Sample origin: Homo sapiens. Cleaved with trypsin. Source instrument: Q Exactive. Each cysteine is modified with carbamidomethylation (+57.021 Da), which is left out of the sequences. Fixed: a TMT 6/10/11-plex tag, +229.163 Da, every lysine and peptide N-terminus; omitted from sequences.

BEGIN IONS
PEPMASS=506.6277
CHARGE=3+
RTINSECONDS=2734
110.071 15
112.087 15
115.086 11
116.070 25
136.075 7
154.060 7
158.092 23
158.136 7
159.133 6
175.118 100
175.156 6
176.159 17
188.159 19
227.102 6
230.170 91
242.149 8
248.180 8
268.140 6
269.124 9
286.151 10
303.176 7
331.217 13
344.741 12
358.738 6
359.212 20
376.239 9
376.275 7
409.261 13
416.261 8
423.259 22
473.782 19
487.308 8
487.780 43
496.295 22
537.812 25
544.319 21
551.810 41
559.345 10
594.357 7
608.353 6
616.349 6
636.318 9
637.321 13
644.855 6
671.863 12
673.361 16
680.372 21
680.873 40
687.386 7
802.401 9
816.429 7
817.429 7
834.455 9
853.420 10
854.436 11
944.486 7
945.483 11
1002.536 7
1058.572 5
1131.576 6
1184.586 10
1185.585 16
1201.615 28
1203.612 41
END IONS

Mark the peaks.
175.118 y1 +R; 303.176 y2 +Q; 416.261 y3 +L; 544.319 y4 +Q; 673.361 y5 +E; 802.401 y6 +E; 268.140 y6(3+); 359.212 b1 +E; 358.738 b2(2+) +K; 423.259 b3(2+) +E; 487.780 b4(2+) +E; 551.810 b5(2+) +Q; 608.353 b6(2+) +L; 158.092 y1-NH3; 286.151 y2-NH3; 331.217 a1; 616.349 KEE internal; 112.087 imm. R-NH3; 230.170 intact tag

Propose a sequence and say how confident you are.
EKEEQLQR, confident, 99%